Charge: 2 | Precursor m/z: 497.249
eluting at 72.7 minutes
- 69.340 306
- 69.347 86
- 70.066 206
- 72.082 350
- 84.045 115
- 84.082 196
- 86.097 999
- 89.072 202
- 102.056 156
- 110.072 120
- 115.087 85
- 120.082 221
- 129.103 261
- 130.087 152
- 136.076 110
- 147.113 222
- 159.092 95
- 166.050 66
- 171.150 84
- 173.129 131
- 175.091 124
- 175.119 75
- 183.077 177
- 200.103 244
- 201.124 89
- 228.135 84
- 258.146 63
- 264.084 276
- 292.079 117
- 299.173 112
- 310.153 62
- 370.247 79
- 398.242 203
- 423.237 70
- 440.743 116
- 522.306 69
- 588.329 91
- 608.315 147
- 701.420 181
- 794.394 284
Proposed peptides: {"AQWSQFAR": "65%"}
Explained peaks: 794.394 y(6) | 200.103 b(2) | 120.082 imm. F | 183.077 b(2)-NH3 | 608.315 y(5) | 84.045 imm. Q-NH3 | 159.092 imm. W | 175.119 y(1)

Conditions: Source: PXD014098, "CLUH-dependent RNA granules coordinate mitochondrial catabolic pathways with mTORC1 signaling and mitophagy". Sampled organism(s): Mus musculus. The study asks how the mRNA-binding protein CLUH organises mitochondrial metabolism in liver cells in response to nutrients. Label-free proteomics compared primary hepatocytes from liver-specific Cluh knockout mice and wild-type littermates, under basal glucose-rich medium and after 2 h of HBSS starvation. Experimental condition: material: primary hepatocytes; genotype: liver-specific Cluh knockout. The proteins underwent trypsin digestion. Peptides were fragmented with HCD and the spectra were recorded on Q Exactive.